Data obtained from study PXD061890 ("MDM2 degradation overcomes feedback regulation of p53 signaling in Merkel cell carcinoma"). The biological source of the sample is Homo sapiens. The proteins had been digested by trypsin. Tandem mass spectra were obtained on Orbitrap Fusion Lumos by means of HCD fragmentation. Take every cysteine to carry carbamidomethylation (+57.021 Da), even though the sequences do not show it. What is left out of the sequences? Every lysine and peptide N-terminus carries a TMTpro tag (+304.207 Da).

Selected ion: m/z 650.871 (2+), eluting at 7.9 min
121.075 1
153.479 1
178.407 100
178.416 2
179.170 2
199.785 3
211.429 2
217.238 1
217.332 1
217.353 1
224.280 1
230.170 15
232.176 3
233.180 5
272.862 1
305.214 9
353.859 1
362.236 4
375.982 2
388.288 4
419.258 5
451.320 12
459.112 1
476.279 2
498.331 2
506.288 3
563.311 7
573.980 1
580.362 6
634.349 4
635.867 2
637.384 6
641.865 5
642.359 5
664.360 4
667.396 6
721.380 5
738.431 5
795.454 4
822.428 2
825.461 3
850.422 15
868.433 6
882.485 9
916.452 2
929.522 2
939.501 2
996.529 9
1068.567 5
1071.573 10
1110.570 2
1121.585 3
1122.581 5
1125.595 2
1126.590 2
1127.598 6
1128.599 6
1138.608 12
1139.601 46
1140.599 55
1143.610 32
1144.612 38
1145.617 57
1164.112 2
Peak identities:
451.320,y1
580.362,y2
667.396,y3
738.431,y4
825.461,y5
939.501,y6
362.236,b1
476.279,b2
563.311,b3
634.349,b4
721.380,b5
850.422,b6
822.428,a6
641.865,precursor-18^2
642.359,precursor-17^2
305.214,cleaved tag
Peptide matches:
1. GNSASEK: 0.90
Modifications: only the fixed ones; Theoretical neutral mass: 1299.7280 Da; Matched intensity: 16%; Backbone bonds with an ion: 6 of 6; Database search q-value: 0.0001; Source protein: NudC domain-containing protein 1 (NUDCD1, Q96RS6); Species: Homo sapiens; Measured neutral mass: 1299.727 Da; Residues the ladder does not order: none